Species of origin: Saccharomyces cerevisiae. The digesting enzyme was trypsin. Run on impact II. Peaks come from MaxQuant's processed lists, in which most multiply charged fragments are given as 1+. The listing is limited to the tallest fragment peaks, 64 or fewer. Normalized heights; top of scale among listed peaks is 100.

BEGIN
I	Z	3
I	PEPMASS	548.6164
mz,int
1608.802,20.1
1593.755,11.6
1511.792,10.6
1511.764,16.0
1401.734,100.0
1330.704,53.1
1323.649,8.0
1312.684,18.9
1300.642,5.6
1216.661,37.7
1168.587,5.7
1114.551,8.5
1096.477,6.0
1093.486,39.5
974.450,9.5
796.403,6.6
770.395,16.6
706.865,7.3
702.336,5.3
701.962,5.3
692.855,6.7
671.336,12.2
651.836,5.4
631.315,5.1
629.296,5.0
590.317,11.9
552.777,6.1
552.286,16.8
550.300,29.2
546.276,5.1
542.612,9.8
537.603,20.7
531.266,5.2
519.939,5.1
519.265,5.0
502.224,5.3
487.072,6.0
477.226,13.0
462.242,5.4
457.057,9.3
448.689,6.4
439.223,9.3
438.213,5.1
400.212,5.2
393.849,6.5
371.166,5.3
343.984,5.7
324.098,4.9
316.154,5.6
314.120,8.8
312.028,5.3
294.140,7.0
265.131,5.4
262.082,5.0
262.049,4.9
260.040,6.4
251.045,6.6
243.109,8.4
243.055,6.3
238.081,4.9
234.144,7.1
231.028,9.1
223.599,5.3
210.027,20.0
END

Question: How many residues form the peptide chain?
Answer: 14 residues long.

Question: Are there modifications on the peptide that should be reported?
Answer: No modifications to list.

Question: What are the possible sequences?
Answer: NQANIERDILENSK
How sure: almost certain, 99%

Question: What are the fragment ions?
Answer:
y2 +SK: 234.14
y4 +EN: 477.23
y5 +L: 590.32
y9^2: 552.29
y10 +I: 1216.66
y11 +N: 1330.70
y12 +A: 1401.73
b2 +NQ: 243.11
y11-H2O: 1312.68
y12-NH3^2: 692.86
y13-H2O: 1511.79
p-H2O^3: 542.61

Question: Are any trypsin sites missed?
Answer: Yes, 1: after R7.

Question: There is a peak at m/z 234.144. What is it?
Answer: m/z 234.144 is identified as y2, representing the last 2 residues (SK), charge 1+.

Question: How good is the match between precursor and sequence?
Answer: Since the calculated m/z is 548.6164, the error works out to -0.1 ppm.

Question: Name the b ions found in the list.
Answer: b2.